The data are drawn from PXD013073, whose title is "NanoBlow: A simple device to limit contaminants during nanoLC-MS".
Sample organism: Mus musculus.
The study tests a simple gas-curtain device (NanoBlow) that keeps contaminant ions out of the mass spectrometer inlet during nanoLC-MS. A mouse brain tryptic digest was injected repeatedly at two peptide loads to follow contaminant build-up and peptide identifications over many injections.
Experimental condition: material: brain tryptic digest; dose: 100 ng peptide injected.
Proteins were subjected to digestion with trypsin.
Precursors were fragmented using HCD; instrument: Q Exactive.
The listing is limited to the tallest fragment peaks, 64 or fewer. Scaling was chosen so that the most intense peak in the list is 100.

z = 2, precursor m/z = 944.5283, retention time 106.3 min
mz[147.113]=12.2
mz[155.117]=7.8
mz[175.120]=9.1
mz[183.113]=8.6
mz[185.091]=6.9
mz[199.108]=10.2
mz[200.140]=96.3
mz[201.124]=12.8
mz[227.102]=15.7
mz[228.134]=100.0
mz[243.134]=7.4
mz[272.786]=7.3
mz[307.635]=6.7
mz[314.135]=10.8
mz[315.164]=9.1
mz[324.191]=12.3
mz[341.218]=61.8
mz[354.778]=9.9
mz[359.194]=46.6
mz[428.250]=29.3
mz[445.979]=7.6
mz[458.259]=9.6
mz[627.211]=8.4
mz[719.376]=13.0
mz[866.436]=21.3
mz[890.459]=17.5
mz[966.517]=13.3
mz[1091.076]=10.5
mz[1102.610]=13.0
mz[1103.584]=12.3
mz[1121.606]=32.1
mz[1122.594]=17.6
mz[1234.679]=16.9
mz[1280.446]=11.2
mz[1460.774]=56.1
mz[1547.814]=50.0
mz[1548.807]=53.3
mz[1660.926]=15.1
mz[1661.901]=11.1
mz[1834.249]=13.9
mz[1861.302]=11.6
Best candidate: NLISPELGVVFFNVPDK
How sure: very likely
Next best: none found
PTMs: none | Formula: C89H138N20O25 | Share of listed intensity explained: 78% | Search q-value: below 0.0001 | Protein: Microtubule-associated protein 1A (Map1a, Q9QYR6) | Organism: Mus musculus
Fragment ions: 147.113 is y(1) | 359.194 is y(3) | 458.259 is y(4) | 719.376 is y(6) | 866.436 is y(7) | 1121.606 is y(10) | 1234.679 is y(11) | 1460.774 is y(13) | 1547.814 is y(14) | 228.134 is b(2) | 341.218 is b(3) | 428.250 is b(4) | 1103.584 is y(10)-H2O | 324.191 is b(3)-NH3 | 200.140 is a(2) | 183.113 is IS-H2O internal | 185.091 is SP internal | 199.108 is PE-CO internal | 201.124 is IS internal | 227.102 is PE internal | 243.134 is EL internal | 314.135 is SPE internal | 1548.807 is y(14) iso1